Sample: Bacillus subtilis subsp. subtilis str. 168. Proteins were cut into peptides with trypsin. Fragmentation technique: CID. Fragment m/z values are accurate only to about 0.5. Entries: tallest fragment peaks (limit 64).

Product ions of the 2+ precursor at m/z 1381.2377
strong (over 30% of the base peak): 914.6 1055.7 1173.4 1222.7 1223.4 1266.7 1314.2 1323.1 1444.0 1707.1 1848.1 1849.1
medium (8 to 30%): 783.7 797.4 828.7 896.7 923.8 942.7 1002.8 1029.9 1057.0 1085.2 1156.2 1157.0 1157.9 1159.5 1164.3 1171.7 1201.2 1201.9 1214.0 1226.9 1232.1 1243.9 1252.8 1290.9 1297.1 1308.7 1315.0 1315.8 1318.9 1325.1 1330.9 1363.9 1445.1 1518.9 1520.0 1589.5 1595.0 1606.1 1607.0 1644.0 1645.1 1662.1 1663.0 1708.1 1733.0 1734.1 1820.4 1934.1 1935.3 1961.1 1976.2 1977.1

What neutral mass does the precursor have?
That works out to 2760.461 Da: (m/z − 1.00728) × 2.

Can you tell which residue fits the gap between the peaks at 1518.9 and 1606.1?
They sit 87.2 apart, and that matches serine (S) (residue mass 87.0).

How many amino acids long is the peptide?
27 residues.

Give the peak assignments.
ion	m/z
b18	1848.1
b26(2+)	1323.1
b18 isotope	1849.1
b23(2+)	1173.4
y17	1707.1
b10	1055.7
b24(2+)	1222.7
b14	1444.0
b17	1733.0
y13	1318.9
y17 isotope	1708.1
b16	1662.1
b8	828.7
b17 isotope	1734.1
b20	1976.2
b12	1243.9
b9	942.7
y19	1934.1
b16 isotope	1663.0
y15	1518.9
y9-H2O	896.7
b16-NH3	1645.1
b14 isotope	1445.1
b20 isotope	1977.1
y16 isotope	1607.0
y15 isotope	1520.0
y16	1606.1
b16-H2O	1644.0
y19 isotope	1935.3
y10	1029.9
b12-NH3	1226.9

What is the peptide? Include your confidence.
KILSESGLNITSAESMADGAQKIVSLV - very strong, 99%

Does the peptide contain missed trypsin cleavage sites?
2, located after K1 and K22.

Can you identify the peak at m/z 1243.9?
m/z 1243.9 = b12; the first 12 residues (KILSESGLNITS), charge 1+.